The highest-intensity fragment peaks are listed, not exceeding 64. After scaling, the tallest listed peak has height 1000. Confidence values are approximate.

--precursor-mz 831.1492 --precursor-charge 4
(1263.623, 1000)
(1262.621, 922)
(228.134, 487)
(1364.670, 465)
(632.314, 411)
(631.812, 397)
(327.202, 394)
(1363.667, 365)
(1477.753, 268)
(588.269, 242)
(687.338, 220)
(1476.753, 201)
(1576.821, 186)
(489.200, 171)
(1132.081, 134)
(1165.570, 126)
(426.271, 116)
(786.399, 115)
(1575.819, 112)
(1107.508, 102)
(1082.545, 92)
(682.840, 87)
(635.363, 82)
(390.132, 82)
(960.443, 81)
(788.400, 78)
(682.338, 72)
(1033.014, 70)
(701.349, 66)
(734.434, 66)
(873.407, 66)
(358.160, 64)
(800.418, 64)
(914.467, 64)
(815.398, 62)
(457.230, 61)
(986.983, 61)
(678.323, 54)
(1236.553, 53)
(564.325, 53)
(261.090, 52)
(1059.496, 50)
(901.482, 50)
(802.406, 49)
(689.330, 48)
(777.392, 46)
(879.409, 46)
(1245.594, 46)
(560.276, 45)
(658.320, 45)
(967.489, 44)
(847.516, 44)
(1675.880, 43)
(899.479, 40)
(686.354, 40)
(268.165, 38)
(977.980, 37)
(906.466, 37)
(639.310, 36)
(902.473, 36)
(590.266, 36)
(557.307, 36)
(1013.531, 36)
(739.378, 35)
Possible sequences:
  SKPLQEAVDRGHAADGPENLEFSSFMFWR (90%)
Mods: none | Theoretical neutral mass: 3320.5673 Da | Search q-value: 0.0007 | Organism: Mus musculus | Observed mass: 3320.568 Da
Assignments:
b4: 426.271
y4: 639.310
b19^3: 658.320
b13-H2O^2: 686.354
b15^2: 788.400
y6: 873.407
y7: 960.443
b19-H2O^2: 977.980
b19^2: 986.983
y8: 1107.508
y9: 1236.553
b15: 1575.819
b15 M+1: 1576.821
Probable co-eluting peptide: NIVVMEEVVITPPYQVENCKGK [z=3] - b2 228.134, b3 327.202, y6 678.323, y7 777.392, b7 815.398, b8 914.467, b9 1013.531, y10 1165.570, y11 1262.621, y12 1363.667, y13 1476.753

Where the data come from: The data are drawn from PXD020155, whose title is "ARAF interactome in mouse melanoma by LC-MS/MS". The sample was obtained from Mus musculus. The sample: strain: NRAS-mutated mouse melanoma cells; material: cultured melanoma cells; medium: HAM F-12 with 10% fetal bovine serum; extract: anti-ARAF immunoprecipitation, on-bead tryptic digest. For digestion, trypsin was used. Acquisition details: instrument Q Exactive HF-X, fragmentation HCD.